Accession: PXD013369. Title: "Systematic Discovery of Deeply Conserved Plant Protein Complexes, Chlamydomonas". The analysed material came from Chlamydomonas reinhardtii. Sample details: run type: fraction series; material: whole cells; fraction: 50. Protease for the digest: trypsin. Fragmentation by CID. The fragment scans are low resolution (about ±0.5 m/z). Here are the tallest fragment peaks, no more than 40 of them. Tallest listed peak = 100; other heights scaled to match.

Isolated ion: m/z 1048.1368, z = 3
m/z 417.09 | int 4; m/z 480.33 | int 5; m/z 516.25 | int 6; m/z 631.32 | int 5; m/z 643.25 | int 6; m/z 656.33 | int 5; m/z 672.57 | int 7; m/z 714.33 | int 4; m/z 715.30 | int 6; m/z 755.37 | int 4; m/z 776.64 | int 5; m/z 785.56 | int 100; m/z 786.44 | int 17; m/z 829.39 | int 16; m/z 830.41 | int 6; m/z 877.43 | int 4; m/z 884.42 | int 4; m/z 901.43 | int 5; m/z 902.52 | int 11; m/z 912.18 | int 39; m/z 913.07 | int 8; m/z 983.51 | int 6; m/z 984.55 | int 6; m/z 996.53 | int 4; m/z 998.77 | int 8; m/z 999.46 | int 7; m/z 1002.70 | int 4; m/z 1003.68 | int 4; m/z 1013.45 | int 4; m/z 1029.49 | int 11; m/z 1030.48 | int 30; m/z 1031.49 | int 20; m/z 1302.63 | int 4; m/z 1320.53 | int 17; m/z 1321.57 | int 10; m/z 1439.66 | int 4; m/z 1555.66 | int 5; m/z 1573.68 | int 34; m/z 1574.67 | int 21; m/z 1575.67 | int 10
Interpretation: SEAGVTDMGDGDGQPGVPESPGATTPGPSASASR - low, 60%; or anything else - low, 40%
Peaks accounted for:
829.39	y9
516.25	y11++
672.57	y15++
785.56	y17++
912.18	y20++
1320.53	b14
1573.68	b17
714.33	y8-H2O
715.30	y8-NH3
1013.45	y11-H2O
1302.63	b14-H2O
1555.66	b17-H2O
983.51	b21-H2O++
1321.57	b14 isotope
1574.67	b17 isotope